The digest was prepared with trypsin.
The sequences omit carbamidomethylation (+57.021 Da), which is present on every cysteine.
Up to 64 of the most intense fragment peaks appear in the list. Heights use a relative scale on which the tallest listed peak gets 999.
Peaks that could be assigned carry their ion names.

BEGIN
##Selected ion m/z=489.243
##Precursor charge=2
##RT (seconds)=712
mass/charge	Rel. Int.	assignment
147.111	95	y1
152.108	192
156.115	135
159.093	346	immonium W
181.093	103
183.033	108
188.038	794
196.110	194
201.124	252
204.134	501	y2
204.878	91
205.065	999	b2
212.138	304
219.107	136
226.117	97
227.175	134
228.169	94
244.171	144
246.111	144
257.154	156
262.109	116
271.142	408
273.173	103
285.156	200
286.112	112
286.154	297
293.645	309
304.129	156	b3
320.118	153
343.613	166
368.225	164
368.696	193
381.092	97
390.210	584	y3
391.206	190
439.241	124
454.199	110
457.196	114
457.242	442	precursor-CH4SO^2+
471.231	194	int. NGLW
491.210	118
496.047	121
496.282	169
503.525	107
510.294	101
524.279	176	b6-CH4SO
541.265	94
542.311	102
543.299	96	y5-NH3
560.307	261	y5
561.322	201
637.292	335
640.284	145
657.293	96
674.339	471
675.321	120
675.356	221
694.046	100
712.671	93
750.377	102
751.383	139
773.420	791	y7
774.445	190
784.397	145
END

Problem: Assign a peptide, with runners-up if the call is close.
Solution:
- GM(+15.99)VNGLWGK, 98%

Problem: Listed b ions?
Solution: b2 and b3.

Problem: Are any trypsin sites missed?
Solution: There are none.

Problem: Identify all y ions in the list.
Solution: y1, y2, y3, y5 and y7.